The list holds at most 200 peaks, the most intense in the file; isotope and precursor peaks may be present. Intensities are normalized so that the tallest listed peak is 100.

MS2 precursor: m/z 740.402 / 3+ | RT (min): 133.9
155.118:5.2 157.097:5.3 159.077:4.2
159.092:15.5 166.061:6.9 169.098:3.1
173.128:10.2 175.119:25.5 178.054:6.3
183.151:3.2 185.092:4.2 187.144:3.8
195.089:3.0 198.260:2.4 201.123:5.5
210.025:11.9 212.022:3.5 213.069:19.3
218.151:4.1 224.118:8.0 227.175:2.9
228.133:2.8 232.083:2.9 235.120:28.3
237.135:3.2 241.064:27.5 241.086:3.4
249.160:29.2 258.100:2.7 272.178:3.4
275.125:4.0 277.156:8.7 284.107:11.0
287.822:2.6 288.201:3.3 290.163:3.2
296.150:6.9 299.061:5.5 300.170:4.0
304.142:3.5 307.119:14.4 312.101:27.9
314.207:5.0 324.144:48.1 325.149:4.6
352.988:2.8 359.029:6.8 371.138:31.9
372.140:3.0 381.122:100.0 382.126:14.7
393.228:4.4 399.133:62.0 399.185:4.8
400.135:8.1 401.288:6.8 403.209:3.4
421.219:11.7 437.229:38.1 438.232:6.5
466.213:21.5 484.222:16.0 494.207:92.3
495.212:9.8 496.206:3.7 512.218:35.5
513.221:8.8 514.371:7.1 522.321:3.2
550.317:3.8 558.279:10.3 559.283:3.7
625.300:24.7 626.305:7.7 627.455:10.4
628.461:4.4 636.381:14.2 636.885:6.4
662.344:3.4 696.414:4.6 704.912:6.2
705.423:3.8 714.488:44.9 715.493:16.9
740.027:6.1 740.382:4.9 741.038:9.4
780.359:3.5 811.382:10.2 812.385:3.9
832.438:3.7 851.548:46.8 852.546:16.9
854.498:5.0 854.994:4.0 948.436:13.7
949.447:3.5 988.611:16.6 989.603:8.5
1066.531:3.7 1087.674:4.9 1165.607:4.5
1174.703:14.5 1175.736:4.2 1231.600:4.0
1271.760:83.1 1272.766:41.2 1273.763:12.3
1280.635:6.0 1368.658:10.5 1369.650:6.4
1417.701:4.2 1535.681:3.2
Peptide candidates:
- C(+39.99)PASILWHPSVHHSLLLLR (75%)
Precursor neutral mass: 2218.184 Da
Interpreted peaks:
  157.10 internal-PS-CO
  159.08 internal-AS
  159.09 imm(W)
  169.10 internal-PA
  173.13 internal-SI-CO
  175.12 y1
  185.09 internal-PS
  201.12 internal-SI
  213.07 a2
  227.18 internal-IL
  235.12 internal-HP
  237.14 internal-VH
  241.06 b2
  272.18 internal-LW-CO
  275.13 internal-HH
  284.11 a3
  288.20 y2
  296.15 internal-WH-CO
  300.17 internal-LW
  312.10 b3
  314.21 internal-SIL
  324.14 internal-WH
  325.15 internal-WH iso1
  371.14 a4
  372.14 a4 iso1
  381.12 b4-H2O
  382.13 b4-H2O iso1
  399.13 b4
  400.14 b4 iso1
  401.29 y3
  421.22 internal-HPSV
  437.23 internal-LWH
  438.23 internal-LWH iso1
  484.22 a5
  494.21 b5-H2O
  495.21 b5-H2O iso1
  512.22 b5
  513.22 b5 iso1
  514.37 y4
  550.32 internal-ILWH
  558.28 internal-PSVHH
  559.28 internal-PSVHH iso1
  625.30 b6
  626.31 b6 iso1
  627.46 y5
  628.46 y5 iso1
  636.38 y11^2
  636.89 y11^2 iso1
  704.91 y12^2
  714.49 y6
  715.49 y6 iso1
  811.38 b7
  812.39 b7 iso1
  851.55 y7
  852.55 y7 iso1
  854.50 y14^2
  854.99 y14^2 iso1
  948.44 b8
  949.45 b8 iso1
  988.61 y8
  1087.67 y9
  1174.70 y10
  1231.60 b11
  1271.76 y11
  1272.77 y11 iso1
  1273.76 y11 iso2
  1368.66 b12
  1369.65 b12 iso1

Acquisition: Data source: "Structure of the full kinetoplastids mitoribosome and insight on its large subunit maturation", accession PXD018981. Organisms in this study: Leishmania tarentolae and Trypanosoma cruzi cruzi. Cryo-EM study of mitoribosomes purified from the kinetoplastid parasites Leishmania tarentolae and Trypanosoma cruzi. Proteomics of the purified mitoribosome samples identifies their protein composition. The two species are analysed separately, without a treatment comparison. Peptides were generated by digestion with trypsin. Fragment spectra were generated by HCD and measured on Q Exactive.